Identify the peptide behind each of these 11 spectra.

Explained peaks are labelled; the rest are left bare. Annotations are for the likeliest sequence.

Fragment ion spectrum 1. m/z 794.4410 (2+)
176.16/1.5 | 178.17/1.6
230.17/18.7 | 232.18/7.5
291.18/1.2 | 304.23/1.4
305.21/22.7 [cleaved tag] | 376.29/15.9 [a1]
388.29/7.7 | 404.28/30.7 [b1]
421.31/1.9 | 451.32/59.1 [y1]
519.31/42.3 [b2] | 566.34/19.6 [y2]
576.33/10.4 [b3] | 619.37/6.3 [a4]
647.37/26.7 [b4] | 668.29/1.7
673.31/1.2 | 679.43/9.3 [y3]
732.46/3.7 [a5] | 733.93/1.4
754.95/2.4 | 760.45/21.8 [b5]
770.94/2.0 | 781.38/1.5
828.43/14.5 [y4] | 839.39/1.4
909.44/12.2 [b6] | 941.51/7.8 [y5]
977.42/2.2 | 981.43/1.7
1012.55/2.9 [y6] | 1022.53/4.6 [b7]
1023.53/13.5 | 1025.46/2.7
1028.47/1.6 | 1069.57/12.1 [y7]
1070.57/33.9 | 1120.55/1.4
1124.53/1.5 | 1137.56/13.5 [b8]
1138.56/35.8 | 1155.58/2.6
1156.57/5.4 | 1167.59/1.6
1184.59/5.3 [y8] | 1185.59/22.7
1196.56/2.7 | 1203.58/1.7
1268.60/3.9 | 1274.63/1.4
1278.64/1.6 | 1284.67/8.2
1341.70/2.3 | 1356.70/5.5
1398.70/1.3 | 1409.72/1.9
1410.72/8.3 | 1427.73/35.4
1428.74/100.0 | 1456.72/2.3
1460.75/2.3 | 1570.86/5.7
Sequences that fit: {"[+304.2071]-VDGALC[+45.9877]LDK[+304.2071]": "90%"}
Precursor neutral mass: 1586.867 Da

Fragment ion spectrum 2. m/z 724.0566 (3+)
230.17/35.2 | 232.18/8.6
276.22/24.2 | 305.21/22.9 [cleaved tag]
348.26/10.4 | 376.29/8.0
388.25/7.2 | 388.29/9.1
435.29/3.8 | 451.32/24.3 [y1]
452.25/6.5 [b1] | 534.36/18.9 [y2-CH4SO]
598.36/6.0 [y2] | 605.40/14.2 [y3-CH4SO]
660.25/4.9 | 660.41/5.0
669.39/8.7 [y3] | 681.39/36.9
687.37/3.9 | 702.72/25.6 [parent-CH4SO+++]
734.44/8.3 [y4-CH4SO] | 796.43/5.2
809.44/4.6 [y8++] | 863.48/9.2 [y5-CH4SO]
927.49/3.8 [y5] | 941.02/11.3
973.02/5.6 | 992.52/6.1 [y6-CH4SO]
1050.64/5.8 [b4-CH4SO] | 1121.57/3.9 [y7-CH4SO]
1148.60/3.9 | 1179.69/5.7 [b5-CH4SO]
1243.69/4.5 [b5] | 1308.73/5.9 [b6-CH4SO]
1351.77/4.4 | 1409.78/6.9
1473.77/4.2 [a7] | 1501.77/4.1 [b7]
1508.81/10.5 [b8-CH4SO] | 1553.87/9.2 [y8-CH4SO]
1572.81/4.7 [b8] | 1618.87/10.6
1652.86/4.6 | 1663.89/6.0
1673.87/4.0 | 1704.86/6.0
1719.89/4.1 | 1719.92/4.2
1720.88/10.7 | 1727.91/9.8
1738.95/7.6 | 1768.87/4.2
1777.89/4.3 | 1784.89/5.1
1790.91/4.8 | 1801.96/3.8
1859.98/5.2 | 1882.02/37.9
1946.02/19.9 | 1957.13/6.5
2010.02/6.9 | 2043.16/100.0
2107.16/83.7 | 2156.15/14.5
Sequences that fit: {"[+304.2071]-M[+15.9949]TK[+304.2071]EEEEAM[+15.9949]K[+304.2071]": "90%"}
Backbone bonds with an ion: 6 of 9 | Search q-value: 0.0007 | Precursor neutral mass: 2169.148 Da

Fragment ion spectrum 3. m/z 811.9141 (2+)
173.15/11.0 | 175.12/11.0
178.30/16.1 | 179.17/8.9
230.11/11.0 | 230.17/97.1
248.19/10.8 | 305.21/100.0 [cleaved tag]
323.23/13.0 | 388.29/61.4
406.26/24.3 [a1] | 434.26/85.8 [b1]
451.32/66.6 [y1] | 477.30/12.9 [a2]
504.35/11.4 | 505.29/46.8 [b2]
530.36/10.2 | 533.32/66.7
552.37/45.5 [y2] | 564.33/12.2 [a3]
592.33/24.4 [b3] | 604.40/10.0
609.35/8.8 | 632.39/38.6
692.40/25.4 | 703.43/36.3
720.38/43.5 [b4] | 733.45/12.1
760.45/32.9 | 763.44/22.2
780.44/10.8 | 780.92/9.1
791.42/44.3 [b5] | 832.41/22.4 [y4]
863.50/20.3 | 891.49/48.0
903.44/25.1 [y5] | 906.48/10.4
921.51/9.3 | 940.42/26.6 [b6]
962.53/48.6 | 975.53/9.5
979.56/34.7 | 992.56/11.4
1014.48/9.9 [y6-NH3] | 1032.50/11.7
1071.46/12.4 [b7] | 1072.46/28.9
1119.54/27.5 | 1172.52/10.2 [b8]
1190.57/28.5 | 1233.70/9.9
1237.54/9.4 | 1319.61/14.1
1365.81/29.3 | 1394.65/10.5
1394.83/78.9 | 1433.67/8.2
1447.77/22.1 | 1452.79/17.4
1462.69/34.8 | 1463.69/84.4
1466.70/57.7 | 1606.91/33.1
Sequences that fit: {"[+304.2071]-EASQAC[+45.9877]MTK[+304.2071]": "90%"}
Precursor neutral mass: 1621.814 Da

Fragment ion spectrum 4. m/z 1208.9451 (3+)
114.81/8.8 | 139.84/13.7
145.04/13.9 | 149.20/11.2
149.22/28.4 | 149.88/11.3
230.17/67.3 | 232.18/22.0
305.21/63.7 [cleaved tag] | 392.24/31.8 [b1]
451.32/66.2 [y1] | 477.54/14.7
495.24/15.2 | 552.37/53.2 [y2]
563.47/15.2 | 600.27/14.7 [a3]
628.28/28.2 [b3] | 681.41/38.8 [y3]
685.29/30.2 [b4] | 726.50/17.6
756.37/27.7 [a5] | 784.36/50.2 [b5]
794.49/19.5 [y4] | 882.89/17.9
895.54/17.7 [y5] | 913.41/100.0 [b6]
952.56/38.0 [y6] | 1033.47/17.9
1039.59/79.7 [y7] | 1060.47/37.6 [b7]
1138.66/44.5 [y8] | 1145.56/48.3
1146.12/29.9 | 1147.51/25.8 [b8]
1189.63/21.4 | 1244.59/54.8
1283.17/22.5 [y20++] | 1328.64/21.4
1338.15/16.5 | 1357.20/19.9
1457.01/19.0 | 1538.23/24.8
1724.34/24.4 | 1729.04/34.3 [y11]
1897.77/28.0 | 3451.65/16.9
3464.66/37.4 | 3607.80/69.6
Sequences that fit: {"[+304.2071]-SC[+45.9877]SGVEFSTSGSSNTDTGK[+304.2071]VSGTLETK[+304.2071]": "90%"}
Precursor neutral mass: 3623.813 Da

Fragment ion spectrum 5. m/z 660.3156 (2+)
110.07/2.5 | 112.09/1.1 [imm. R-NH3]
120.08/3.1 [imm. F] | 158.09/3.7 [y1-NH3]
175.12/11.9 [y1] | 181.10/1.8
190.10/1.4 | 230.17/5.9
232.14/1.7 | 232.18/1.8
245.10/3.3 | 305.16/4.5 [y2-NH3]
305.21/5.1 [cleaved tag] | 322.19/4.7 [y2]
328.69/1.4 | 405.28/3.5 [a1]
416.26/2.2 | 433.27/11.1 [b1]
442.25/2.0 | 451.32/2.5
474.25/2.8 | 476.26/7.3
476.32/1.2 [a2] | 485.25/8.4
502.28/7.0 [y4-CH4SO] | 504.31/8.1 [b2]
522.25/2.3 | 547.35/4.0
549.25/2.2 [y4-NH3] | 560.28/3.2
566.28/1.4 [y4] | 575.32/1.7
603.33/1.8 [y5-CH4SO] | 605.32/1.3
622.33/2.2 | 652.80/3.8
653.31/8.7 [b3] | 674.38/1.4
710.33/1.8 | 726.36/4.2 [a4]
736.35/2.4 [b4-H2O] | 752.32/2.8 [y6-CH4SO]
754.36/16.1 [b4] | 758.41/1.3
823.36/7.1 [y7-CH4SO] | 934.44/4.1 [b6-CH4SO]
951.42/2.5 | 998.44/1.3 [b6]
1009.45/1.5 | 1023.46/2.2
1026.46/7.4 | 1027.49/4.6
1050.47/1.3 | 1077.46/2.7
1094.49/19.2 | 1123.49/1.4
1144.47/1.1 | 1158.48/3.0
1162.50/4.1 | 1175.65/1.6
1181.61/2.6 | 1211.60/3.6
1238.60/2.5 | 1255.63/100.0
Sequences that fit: {"[+304.2071]-QAC[+45.9877]TPM[+15.9949]FR": "90%"}
Precursor neutral mass: 1318.617 Da

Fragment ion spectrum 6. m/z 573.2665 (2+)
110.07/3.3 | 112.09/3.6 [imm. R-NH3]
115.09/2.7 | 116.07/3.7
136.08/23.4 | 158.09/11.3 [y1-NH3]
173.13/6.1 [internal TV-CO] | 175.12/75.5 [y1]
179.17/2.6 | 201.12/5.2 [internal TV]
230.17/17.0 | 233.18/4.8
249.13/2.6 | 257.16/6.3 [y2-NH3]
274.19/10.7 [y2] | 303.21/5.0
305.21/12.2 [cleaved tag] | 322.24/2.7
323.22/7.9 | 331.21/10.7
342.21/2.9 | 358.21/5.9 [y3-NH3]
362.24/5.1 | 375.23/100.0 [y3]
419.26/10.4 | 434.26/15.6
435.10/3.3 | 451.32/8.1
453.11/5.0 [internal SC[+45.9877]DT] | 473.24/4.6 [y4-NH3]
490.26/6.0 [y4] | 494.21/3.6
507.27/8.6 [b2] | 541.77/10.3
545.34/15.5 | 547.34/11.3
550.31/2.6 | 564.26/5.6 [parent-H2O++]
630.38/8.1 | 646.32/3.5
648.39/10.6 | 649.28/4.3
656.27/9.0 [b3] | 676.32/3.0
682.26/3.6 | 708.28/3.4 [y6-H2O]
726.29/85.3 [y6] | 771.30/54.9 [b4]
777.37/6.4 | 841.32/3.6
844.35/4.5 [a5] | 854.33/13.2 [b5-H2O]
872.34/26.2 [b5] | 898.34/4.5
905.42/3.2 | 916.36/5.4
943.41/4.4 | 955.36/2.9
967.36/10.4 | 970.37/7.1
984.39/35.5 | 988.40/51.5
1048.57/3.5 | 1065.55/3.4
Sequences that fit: {"[+304.2071]-DSC[+45.9877]DTVR": "90%"}
Precursor neutral mass: 1144.518 Da

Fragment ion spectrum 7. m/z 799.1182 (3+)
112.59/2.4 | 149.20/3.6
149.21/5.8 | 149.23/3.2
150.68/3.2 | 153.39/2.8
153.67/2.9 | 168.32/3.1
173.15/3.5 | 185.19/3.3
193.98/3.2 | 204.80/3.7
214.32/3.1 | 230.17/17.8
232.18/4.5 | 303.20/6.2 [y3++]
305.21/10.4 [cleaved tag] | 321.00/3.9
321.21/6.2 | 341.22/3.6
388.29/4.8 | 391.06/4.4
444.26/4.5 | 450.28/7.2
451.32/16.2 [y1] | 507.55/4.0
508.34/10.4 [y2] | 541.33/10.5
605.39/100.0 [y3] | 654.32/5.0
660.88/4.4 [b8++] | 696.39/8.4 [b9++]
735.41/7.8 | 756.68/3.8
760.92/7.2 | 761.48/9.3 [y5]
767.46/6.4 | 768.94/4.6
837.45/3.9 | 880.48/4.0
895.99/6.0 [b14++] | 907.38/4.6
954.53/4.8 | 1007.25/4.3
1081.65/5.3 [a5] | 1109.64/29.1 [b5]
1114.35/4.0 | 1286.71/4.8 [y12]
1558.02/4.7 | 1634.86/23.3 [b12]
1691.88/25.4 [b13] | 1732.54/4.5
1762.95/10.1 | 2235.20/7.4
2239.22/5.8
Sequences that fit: {"[+304.2071]-GEK[+304.2071]GEPGGAGADGVPGK[+304.2071]": "99%"}
Backbone bonds with an ion: 8 of 16 | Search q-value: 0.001 | Precursor neutral mass: 2394.333 Da

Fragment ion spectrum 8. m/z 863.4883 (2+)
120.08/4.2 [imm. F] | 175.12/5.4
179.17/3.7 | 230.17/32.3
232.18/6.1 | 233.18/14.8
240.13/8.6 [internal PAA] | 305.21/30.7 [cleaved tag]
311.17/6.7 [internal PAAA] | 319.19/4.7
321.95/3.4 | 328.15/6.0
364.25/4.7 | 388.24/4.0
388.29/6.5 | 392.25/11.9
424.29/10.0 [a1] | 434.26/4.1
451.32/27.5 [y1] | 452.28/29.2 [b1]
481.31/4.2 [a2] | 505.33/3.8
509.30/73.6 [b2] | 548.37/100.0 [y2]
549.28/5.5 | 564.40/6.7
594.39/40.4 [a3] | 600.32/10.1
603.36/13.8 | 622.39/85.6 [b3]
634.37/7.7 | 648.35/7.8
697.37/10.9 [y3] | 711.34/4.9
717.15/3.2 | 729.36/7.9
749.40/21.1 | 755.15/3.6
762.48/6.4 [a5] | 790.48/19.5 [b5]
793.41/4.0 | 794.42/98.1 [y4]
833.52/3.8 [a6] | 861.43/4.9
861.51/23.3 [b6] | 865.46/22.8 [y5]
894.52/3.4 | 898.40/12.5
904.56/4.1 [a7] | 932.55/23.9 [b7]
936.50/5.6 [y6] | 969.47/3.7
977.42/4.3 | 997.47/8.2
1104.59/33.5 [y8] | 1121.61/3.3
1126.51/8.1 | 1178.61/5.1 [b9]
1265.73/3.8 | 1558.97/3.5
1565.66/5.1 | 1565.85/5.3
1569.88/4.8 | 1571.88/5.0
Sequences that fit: {"[+304.2071]-FGLPAAAPC[+45.9877]PK[+304.2071]": "90%"}
Precursor neutral mass: 1724.962 Da

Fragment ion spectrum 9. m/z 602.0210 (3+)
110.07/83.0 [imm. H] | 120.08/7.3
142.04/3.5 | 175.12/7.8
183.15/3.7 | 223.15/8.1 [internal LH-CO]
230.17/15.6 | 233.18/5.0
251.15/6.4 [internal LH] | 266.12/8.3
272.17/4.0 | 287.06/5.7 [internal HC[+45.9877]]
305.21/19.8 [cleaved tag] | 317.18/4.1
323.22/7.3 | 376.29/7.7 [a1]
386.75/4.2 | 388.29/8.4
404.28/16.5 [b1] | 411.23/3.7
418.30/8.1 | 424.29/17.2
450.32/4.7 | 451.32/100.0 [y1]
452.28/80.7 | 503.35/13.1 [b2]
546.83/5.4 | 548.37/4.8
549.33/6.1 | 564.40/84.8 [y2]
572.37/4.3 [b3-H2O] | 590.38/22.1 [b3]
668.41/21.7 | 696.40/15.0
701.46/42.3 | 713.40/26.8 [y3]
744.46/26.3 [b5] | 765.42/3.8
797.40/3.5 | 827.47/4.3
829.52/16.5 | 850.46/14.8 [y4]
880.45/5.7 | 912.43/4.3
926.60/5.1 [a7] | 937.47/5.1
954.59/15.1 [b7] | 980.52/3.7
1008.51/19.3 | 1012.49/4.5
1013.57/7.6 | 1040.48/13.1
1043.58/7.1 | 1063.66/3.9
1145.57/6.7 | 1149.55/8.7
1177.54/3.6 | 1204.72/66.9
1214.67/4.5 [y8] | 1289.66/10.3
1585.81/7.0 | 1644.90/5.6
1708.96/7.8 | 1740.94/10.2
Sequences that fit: {"[+304.2071]-VVSPGPLHC[+45.9877]LK[+304.2071]": "90%"}
Precursor neutral mass: 1803.041 Da

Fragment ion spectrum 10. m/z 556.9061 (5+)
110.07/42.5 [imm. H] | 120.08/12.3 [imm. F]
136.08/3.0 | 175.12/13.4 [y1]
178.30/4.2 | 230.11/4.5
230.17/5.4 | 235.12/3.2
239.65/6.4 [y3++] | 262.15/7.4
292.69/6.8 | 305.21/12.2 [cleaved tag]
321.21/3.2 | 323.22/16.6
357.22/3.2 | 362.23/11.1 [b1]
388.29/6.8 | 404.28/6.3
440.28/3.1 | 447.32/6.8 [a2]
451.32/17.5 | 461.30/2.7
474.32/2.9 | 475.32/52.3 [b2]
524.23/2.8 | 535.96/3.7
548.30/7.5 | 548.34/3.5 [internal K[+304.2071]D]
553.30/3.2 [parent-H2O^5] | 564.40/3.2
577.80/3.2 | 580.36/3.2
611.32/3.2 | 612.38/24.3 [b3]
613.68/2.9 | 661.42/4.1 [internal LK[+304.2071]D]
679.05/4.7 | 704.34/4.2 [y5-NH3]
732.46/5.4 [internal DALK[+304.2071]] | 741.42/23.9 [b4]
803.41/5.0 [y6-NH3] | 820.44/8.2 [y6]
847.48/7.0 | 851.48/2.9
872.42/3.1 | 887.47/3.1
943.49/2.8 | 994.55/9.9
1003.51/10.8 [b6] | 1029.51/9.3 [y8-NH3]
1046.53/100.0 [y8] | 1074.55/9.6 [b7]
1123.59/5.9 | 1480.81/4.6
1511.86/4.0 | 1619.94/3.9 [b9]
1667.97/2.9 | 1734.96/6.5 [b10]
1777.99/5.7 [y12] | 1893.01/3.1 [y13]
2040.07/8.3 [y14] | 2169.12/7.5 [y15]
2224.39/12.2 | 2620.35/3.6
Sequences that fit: {"[+304.2071]-GLHEFDALK[+304.2071]DPEVNEFRR": "99%"}
Backbone bonds with an ion: 12 of 17 | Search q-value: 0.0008 | Precursor neutral mass: 2779.494 Da

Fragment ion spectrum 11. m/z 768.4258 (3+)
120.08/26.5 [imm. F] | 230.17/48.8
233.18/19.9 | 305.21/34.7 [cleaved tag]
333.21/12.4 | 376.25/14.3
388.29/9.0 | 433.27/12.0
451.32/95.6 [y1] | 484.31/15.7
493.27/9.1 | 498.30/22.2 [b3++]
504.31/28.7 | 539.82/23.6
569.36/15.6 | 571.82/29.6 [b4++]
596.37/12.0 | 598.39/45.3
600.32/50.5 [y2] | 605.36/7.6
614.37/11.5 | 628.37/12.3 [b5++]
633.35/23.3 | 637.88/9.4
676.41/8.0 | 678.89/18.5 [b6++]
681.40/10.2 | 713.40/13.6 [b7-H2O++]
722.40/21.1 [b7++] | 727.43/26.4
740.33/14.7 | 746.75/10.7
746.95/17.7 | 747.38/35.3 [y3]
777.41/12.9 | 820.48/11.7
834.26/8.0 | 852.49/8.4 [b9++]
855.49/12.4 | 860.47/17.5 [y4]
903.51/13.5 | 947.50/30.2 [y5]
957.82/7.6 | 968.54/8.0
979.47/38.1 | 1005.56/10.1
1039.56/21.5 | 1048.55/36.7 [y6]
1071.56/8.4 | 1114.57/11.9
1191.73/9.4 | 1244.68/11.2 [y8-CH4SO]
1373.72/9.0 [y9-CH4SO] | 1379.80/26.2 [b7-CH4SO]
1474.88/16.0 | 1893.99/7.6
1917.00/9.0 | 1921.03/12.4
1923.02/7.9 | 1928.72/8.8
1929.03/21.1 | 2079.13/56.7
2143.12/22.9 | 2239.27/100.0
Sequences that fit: {"[+304.2071]-EK[+304.2071]EM[+15.9949]ITSLFC[+45.9877]K[+304.2071]": "90%"}
Precursor neutral mass: 2302.256 Da

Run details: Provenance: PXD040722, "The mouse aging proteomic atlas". Species: Mus musculus. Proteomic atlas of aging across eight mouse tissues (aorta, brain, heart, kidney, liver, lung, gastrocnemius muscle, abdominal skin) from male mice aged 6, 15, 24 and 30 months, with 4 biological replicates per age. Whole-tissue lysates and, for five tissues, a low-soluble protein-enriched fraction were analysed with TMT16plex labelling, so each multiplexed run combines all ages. Peptides were generated by digestion with trypsin. Analysis was carried out on Orbitrap Fusion Lumos.